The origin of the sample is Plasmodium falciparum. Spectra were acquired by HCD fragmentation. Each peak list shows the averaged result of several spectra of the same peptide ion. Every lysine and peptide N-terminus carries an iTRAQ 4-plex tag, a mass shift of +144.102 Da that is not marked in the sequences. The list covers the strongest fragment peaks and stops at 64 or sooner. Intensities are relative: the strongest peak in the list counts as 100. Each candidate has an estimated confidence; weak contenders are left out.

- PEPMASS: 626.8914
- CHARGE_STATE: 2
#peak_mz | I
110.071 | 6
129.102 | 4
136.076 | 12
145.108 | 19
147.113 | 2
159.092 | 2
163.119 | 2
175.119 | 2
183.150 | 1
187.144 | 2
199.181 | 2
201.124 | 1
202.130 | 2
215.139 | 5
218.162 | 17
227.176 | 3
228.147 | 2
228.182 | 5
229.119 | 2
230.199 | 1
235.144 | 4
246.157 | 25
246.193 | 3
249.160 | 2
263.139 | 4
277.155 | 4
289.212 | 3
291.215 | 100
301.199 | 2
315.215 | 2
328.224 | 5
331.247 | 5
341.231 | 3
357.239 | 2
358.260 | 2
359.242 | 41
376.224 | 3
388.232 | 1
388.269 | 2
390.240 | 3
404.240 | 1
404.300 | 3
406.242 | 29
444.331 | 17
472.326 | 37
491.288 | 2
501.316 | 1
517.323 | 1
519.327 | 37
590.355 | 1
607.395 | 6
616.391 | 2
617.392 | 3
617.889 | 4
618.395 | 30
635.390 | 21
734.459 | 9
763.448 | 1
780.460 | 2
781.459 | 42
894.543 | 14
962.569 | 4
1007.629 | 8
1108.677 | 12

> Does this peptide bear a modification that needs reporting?
Modifications to report: none.

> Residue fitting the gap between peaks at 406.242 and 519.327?
The gap equals 113.085 and corresponds to leucine or isoleucine (L/I), which has a residue mass of 113.084.

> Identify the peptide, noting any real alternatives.
TLIYVIDK [very strong]

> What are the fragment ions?
y1 +K: 291.215
y2 +D: 406.242
y3 +I: 519.327
y4 +V: 618.395
y5 +Y: 781.459
y6 +I: 894.543
y7 +L: 1007.629
b1 +T: 246.157
b2 +L: 359.242
b3 +I: 472.326
b4 +Y: 635.390
b5 +V: 734.459
b7 +ID: 962.569
y2-H2O: 388.232
y3-H2O: 501.316
y5-H2O: 763.448
b2-H2O: 341.231
a1: 218.162
a2: 331.247
a3: 444.331
a4: 607.395
p-H2O 2+: 617.889
internal LI-CO: 199.181
internal ID-CO: 201.124
internal LI: 227.176
internal ID: 229.119
internal YV-CO: 235.144
internal IY-CO: 249.160
internal YV: 263.139
internal IY: 277.155
internal IYV: 376.224
internal LIY: 390.240
Y immonium: 136.076
intact tag: 145.108

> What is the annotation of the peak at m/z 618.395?
m/z 618.395: y4, the last 4 residues (VIDK), charge 1+.

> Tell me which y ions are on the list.
y1, y2, y3, y4, y5, y6 and y7.

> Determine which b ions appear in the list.
b1, b2, b3, b4, b5 and b7.